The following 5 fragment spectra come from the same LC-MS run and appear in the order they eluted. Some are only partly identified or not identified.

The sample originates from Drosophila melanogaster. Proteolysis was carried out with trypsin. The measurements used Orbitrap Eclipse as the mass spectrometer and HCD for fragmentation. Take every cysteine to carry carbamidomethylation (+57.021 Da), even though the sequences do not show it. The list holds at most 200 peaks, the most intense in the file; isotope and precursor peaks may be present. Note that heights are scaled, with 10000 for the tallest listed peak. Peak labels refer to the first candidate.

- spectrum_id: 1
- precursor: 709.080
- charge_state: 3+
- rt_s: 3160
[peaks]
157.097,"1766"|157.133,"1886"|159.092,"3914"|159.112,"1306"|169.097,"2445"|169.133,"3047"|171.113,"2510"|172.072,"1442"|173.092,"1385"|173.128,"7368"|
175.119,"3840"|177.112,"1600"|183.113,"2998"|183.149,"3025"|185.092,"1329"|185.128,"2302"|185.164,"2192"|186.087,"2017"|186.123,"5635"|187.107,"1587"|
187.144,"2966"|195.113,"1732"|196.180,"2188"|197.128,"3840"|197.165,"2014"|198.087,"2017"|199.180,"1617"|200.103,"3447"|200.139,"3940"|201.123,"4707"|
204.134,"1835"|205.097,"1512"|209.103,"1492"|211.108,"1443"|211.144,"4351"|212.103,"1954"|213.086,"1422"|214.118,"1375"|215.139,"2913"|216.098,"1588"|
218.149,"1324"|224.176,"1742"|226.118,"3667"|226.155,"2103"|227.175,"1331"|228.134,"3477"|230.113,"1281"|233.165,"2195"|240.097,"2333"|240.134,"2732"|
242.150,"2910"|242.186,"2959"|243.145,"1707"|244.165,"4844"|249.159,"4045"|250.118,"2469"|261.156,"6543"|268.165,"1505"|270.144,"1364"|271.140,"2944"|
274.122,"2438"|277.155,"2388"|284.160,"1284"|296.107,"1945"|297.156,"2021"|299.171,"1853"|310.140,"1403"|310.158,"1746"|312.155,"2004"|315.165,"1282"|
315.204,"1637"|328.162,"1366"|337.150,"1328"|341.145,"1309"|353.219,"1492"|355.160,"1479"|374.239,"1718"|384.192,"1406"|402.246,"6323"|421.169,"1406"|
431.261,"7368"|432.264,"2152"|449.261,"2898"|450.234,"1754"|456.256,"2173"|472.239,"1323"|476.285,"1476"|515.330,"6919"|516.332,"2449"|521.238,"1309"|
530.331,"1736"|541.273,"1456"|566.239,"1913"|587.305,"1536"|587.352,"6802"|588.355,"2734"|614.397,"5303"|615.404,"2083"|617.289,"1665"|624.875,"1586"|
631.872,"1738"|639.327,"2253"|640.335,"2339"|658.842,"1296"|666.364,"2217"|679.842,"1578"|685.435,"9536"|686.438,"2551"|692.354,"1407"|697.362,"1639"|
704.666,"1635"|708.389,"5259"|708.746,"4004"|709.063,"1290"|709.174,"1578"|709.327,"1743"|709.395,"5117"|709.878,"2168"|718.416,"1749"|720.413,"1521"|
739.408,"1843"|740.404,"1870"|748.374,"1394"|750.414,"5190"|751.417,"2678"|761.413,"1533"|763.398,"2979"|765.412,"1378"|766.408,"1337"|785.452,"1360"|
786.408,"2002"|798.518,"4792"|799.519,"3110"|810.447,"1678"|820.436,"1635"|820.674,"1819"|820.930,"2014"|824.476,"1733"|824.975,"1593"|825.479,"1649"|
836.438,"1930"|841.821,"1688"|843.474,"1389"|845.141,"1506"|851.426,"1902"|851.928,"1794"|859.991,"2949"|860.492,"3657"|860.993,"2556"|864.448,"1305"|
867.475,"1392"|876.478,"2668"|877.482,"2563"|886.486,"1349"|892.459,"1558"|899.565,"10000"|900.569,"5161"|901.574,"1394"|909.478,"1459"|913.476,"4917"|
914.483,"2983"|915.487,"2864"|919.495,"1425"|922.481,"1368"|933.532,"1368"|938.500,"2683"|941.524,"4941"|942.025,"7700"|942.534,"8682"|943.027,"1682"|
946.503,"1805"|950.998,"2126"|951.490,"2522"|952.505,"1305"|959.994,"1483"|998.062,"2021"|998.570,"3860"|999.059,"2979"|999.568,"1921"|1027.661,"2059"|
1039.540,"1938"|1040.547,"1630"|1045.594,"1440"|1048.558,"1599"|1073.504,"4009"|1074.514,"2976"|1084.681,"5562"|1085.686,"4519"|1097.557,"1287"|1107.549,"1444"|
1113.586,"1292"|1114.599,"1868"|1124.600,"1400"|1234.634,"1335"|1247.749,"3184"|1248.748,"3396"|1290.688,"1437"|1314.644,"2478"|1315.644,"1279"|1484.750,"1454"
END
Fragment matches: 175.119 [y1 +R] | 402.246 [y4 +GLG] | 515.330 [y5 +L] | 614.397 [y6 +V] | 685.435 [y7 +A] | 798.518 [y8 +L] | 899.565 [y9 +T] | 1027.661 [y10 +K] | 1084.681 [y11 +G] | 1247.749 [y12 +Y] | 824.476 [y16^2] | 859.991 [y17^2 +A] | 941.524 [y18^2 +Y] | 998.062 [y19^2 +L] | 242.186 [b2 +KL] | 476.285 [b4 +YA] | 763.398 [b7 +GTE] | 876.478 [b8 +L] | 1039.540 [b9 +Y] | 224.176 [b2-18] | 212.103 [int(AGT-18)] | 228.134 [int(GLG)] | 230.113 [int(AGT)] | 450.234 [int(YGKT)] | 516.332 [y5 iso1] | 615.404 [y6 iso1] | 686.438 [y7 iso1] | 799.519 [y8 iso1] | 824.975 [y16^2 iso1] | 825.479 [y16^2 iso2] | 860.492 [y17^2 iso1] | 860.993 [y17^2 iso2] | 877.482 [b8 iso1] | 900.569 [y9 iso1] | 901.574 [y9 iso2] | 942.025 [y18^2 iso1] | 942.534 [y18^2 iso2] | 998.570 [y19^2 iso1] | 1040.547 [b9 iso1] | 1085.686 [y11 iso1] | 1248.748 [y12 iso1]
Match: KLYAGTELYGKTLAVLGLGR isolated at M+2
Confidence in the match: 0.99

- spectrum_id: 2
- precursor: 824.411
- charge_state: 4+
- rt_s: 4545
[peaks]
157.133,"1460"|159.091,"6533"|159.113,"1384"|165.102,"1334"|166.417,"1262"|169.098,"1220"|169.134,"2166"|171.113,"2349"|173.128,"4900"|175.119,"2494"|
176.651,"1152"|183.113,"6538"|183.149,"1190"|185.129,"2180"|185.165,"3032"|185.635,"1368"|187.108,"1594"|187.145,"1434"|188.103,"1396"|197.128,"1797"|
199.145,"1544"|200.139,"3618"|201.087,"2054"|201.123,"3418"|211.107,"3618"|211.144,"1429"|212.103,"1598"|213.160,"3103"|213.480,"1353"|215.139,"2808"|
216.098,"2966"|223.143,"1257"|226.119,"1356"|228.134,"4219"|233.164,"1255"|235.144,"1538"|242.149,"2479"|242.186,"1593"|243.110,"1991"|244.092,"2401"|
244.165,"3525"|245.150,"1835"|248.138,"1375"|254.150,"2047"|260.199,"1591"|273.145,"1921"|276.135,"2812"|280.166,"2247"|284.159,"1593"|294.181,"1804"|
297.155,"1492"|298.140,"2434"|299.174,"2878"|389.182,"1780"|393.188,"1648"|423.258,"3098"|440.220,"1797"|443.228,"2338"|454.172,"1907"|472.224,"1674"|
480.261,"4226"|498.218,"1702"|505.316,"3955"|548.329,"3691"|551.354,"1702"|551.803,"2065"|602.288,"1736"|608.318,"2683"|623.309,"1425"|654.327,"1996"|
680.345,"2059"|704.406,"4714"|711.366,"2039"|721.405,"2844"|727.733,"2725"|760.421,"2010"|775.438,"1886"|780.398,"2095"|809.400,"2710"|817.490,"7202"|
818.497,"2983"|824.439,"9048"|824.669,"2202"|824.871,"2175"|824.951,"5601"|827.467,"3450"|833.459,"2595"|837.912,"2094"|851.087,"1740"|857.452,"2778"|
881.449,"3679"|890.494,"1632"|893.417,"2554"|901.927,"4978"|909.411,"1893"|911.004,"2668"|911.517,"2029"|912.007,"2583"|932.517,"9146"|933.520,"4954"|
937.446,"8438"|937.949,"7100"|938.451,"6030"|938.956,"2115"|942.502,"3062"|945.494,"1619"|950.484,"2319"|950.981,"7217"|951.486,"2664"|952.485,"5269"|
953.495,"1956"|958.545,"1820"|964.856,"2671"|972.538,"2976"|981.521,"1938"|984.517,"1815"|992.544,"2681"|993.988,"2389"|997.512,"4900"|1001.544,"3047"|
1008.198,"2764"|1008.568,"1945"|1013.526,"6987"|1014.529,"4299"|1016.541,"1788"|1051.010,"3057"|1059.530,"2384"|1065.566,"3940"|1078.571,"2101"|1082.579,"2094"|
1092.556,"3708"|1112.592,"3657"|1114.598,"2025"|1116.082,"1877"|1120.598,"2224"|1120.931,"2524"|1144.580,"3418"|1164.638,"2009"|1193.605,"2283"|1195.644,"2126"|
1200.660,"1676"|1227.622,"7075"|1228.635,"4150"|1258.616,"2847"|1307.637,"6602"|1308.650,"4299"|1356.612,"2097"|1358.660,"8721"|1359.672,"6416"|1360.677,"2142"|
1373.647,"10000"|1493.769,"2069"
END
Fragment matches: 260.199 [y2 +IK] | 423.258 [y3 +Y] | 551.354 [y4 +K] | 827.467 [y6 +FE] | 1013.526 [y8 +AD] | 1112.592 [y9 +V] | 1227.622 [y10 +D] | 1358.660 [y11 +M] | 901.927 [y15^2] | 937.446 [y16^2 +A] | 993.988 [y17^2 +I] | 1051.010 [y18^2 +N] | 187.108 [b2 +VS] | 704.406 [b6] | 817.490 [b7 +I] | 932.517 [b8 +D] | 1092.556 [b9 +C] | 1193.605 [b10 +T] | 1307.637 [b11 +N] | 654.327 [b11^2] | 242.186 [y2-18] | 893.417 [y15-17^2] | 169.098 [b2-18] | 159.113 [a2] | 818.497 [b7 iso1] | 933.520 [b8 iso1] | 937.949 [y16^2 iso1] | 938.451 [y16^2 iso2] | 938.956 [y16^2 iso3] | 1014.529 [y8 iso1] | 1228.635 [y10 iso1] | 1308.650 [b11 iso1] | 1359.672 [y11 iso1] | 1360.677 [y11 iso2]
Match: VSLRFTIDCTNIAEDSIMDVADFEKYIK isolated at M+1
Confidence in the match: 0.99

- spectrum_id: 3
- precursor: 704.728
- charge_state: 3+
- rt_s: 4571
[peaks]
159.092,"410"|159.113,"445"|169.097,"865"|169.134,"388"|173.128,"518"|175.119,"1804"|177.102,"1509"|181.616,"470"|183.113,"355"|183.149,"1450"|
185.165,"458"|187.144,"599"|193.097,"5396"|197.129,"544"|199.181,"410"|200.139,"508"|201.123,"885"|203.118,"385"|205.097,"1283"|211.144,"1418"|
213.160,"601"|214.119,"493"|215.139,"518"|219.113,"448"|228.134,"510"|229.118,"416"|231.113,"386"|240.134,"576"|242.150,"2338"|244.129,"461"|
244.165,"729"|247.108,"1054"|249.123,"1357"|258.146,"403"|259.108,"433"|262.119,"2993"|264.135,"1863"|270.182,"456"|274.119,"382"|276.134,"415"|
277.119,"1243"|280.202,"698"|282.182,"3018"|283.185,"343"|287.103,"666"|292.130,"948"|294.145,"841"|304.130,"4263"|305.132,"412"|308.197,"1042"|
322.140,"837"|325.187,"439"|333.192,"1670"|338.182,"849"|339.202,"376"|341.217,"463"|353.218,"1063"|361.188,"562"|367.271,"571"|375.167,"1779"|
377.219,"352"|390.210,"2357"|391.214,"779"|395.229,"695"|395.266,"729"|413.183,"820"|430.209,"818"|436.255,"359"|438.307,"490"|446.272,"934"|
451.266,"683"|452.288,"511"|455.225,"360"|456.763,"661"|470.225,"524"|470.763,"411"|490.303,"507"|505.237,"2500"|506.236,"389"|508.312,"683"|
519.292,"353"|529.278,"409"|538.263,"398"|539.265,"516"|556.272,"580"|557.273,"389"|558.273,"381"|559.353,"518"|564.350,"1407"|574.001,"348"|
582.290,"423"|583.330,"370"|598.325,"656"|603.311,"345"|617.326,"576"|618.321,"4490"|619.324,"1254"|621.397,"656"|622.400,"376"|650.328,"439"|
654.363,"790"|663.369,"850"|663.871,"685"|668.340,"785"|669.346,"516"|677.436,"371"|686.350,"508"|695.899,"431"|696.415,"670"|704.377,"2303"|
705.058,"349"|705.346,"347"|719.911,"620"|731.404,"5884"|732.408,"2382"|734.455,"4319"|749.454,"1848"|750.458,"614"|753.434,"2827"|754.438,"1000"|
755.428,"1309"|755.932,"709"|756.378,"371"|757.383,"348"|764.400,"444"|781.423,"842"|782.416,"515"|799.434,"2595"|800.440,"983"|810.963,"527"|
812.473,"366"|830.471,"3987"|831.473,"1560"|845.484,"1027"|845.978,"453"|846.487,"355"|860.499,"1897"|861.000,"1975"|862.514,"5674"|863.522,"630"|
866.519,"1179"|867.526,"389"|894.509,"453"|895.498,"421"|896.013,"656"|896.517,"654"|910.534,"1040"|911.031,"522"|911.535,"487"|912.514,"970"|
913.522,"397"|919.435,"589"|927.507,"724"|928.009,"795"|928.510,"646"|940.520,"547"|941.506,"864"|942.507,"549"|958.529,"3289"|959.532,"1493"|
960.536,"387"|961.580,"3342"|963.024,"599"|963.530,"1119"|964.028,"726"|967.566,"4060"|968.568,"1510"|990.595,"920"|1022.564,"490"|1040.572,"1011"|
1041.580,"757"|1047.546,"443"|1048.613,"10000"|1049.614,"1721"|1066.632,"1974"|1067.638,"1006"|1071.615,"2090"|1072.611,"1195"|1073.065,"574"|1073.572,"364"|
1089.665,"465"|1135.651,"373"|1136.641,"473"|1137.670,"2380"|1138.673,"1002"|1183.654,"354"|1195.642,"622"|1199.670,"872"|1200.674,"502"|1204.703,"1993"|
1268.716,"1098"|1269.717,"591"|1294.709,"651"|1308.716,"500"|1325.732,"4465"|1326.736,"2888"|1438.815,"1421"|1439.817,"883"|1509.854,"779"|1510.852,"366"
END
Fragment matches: 175.119 [y1 +R] | 390.210 [y3 +TN] | 505.237 [y4 +D] | 618.321 [y5 +I] | 731.404 [y6 +L] | 830.471 [y7 +V] | 958.529 [y8 +Q] | 1071.615 [y9 +L] | 1199.670 [y10 +Q] | 910.534 [y16^2] | 292.130 [b2 +QY] | 686.350 [b6] | 799.434 [b7 +L] | 912.514 [b8 +L] | 1040.572 [b9 +Q] | 940.520 [y8-18] | 941.506 [y8-17] | 470.763 [y8-18^2] | 274.119 [b2-18] | 582.290 [b5-17] | 668.340 [b6-18] | 781.423 [b7-18] | 894.509 [b8-18] | 895.498 [b8-17] | 1022.564 [b9-18] | 1135.651 [b10-18] | 1136.641 [b10-17] | 264.135 [a2] | 361.188 [a3] | 308.197 [int(PPI)] | 341.217 [int(LQV)] | 395.229 [int(PPIS)] | 508.312 [int(PPISL)] | 621.397 [int(PPISLL)] | 391.214 [y3 iso1] | 506.236 [y4 iso1] | 619.324 [y5 iso1] | 622.400 [int(PPISLL) iso1] | 669.346 [b6-18 iso1] | 732.408 [y6 iso1] | 800.440 [b7 iso1] | 831.473 [y7 iso1] | 911.031 [y16^2 iso1] | 911.535 [y16^2 iso2] | 913.522 [b8 iso1] | 942.507 [y8-17 iso1] | 959.532 [y8 iso1] | 960.536 [y8 iso2] | 1041.580 [b9 iso1] | 1072.611 [y9 iso1] | 1200.674 [y10 iso1]
Match: QYPPISLLQLQVLIDTNR isolated at M+1
Confidence in the match: 0.65
Alternative assignments: QYPPISLLQ(deam)LQVLIDTNR (prob. 0.20)
Either deamidation, or the instrument picked a heavier isotope.

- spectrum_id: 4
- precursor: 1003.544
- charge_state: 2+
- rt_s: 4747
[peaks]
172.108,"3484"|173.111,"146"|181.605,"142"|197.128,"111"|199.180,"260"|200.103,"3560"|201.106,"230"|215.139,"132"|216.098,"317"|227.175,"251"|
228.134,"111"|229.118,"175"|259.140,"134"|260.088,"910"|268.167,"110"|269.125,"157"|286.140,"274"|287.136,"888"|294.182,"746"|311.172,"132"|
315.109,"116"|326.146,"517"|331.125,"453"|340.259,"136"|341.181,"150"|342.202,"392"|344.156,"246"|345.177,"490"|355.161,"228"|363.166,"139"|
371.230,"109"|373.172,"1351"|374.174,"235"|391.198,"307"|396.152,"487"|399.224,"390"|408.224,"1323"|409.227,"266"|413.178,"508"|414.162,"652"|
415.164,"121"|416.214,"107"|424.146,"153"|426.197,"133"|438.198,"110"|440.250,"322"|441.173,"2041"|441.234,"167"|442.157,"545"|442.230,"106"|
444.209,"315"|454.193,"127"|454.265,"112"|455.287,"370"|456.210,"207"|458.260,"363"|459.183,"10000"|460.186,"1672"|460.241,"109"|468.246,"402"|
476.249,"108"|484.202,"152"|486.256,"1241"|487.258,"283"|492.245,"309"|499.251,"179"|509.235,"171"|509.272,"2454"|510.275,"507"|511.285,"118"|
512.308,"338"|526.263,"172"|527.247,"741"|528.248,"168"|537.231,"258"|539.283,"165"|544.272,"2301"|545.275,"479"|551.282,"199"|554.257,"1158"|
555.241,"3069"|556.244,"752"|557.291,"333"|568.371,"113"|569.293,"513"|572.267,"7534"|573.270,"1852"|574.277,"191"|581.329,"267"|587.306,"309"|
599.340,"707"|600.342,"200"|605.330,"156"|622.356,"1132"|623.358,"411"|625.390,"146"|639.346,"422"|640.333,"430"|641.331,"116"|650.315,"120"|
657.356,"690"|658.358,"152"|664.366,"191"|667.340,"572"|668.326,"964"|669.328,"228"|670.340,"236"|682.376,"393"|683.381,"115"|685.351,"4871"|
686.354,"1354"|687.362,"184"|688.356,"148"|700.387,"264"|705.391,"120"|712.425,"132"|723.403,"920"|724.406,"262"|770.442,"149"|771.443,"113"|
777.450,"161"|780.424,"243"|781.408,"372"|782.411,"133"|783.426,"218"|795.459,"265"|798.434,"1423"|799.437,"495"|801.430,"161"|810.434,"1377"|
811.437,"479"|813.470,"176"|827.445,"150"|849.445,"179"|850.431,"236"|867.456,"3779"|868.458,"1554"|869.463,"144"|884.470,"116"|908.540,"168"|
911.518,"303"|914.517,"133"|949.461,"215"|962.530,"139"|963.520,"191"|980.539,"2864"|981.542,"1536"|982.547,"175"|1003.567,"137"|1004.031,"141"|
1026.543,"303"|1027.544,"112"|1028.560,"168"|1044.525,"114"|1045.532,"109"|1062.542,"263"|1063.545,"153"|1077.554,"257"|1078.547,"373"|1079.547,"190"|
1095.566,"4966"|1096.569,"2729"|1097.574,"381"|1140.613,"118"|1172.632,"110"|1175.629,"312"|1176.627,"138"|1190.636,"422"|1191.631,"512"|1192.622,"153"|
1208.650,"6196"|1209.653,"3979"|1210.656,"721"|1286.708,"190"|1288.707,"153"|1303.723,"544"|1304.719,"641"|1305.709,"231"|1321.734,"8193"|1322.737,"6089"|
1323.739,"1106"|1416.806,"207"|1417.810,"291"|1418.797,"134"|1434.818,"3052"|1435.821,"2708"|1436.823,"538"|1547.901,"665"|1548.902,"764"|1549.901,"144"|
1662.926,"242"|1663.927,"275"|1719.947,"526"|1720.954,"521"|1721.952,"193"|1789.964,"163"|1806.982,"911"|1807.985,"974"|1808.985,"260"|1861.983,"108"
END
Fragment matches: -
Match: no confident match

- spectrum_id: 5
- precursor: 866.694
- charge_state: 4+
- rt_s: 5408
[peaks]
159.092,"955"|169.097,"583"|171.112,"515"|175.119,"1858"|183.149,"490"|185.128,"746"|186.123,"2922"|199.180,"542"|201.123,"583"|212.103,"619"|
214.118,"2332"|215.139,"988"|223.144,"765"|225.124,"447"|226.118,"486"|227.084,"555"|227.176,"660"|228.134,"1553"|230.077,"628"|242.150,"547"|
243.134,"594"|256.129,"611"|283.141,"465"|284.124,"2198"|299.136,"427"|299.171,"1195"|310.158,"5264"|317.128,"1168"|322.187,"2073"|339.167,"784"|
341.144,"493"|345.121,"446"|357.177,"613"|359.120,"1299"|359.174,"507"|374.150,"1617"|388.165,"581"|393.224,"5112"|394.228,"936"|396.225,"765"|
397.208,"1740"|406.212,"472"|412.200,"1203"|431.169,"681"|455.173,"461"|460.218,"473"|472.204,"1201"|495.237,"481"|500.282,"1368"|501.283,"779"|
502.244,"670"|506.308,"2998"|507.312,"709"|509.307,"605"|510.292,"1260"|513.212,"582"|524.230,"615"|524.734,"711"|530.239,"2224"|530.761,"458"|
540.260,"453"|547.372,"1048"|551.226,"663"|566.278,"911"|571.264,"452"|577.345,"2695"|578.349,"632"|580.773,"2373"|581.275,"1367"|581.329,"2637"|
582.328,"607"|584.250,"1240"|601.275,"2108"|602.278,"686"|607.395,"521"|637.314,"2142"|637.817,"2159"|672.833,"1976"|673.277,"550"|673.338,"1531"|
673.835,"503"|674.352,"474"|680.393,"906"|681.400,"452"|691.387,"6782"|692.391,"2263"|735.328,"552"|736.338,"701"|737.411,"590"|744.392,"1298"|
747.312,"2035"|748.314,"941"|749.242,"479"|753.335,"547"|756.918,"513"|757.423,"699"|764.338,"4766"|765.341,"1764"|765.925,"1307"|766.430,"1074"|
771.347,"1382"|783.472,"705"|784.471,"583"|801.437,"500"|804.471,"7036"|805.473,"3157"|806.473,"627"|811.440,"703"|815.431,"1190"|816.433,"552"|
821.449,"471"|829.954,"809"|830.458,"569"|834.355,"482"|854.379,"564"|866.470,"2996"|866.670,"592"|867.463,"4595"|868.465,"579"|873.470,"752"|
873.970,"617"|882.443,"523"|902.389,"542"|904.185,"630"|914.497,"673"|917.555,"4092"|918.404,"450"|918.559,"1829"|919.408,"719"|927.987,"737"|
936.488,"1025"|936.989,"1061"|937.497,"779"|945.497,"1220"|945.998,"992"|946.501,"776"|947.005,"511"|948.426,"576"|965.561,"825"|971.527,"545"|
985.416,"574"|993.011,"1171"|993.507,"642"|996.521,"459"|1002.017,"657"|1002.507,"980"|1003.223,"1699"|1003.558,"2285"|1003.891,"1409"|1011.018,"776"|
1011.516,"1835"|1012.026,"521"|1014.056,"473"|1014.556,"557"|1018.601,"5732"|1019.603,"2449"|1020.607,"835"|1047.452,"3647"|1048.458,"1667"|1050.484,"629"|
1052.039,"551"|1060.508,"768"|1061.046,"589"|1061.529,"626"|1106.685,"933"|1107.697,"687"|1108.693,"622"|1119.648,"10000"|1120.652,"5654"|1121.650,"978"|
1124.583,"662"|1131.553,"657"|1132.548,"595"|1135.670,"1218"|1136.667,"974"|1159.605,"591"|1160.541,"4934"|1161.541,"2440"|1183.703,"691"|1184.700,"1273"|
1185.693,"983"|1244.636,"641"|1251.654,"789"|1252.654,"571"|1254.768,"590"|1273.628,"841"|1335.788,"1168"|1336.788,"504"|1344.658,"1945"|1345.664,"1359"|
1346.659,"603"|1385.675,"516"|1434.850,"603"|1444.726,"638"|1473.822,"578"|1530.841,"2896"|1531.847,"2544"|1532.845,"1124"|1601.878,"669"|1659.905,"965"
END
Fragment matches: 175.119 [y1 +R] | 322.187 [y2 +F] | 393.224 [y3 +A] | 506.308 [y4 +L] | 577.345 [y5 +A] | 691.387 [y6 +N] | 804.471 [y7 +L] | 917.555 [y8 +L] | 1018.601 [y9 +T] | 1119.648 [y10 +T] | 1473.822 [y11 +K(bio)] | 737.411 [y11^2] | 1530.841 [y12 +G] | 765.925 [y12^2] | 1601.878 [y13 +A] | 801.437 [y13^2] | 829.954 [y14^2 +G] | 873.470 [y15^2 +S] | 945.497 [y17^2 +GS] | 1011.018 [y18^2 +M] | 674.352 [y18^3] | 214.118 [b2 +NV] | 374.150 [b3 +C] | 431.169 [b4 +G] | 530.239 [b5 +V] | 601.275 [b6 +A] | 764.338 [b7 +Y] | 918.404 [b9 +PG] | 1047.452 [b10 +E] | 1160.541 [b11 +L] | 1273.628 [b12 +L] | 1344.658 [b13 +A] | 756.918 [y12-18^2] | 821.449 [y14-17^2] | 936.488 [y17-18^2] | 1002.017 [y18-18^2] | 1002.507 [y18-17^2] | 1052.039 [y19-17^2] | 513.212 [b5-17] | 584.250 [b6-17] | 747.312 [b7-17] | 186.123 [a2] | 502.244 [a5] | 1132.548 [a11] | 171.112 [int(VA)] | 185.128 [int(LA)] | 199.180 [int(LL-28)] | 215.139 [int(TL)] | 225.124 [int(EL-18)] | 227.176 [int(LL)] | 228.134 [int(LN)] | 243.134 [int(EL)] | 284.124 [int(PGE)] | 299.171 [int(LNA)] | 317.128 [int(VCG)] | 359.174 [int(AVMG)] | 388.165 [int(CGVA)] | 397.208 [int(PGEL)] | 412.200 [int(GK(bio))] | 510.292 [int(PGELL)] | 540.260 [int(GAGK(bio))] | 581.329 [int(PGELLA)] | 394.228 [y3 iso1] | 507.312 [y4 iso1] | 578.349 [y5 iso1] | 582.328 [int(PGELLA) iso1] | 602.278 [b6 iso1] | 692.391 [y6 iso1] | 748.314 [b7-17 iso1] | 757.423 [y12-18^2 iso1] | 765.341 [b7 iso1] | 766.430 [y12^2 iso1] | 805.473 [y7 iso1] | 806.473 [y7 iso2] | 830.458 [y14^2 iso1] | 873.970 [y15^2 iso1] | 918.559 [y8 iso1] | 936.989 [y17-18^2 iso1] | 937.497 [y17-18^2 iso2] | 945.998 [y17^2 iso1] | 946.501 [y17^2 iso2] | 947.005 [y17^2 iso3] | 1011.516 [y18^2 iso1] | 1012.026 [y18^2 iso2] | 1019.603 [y9 iso1] | 1020.607 [y9 iso2] | 1048.458 [b10 iso1] | 1120.652 [y10 iso1] | 1121.650 [y10 iso2] | 1161.541 [b11 iso1] | 1345.664 [b13 iso1] | 1346.659 [b13 iso2] | 1531.847 [y12 iso1] | 1532.845 [y12 iso2]
Match: NVCGVAYPGELLAVMGSSGAGK(bio)TTLLNALAFR
Confidence in the match: 0.90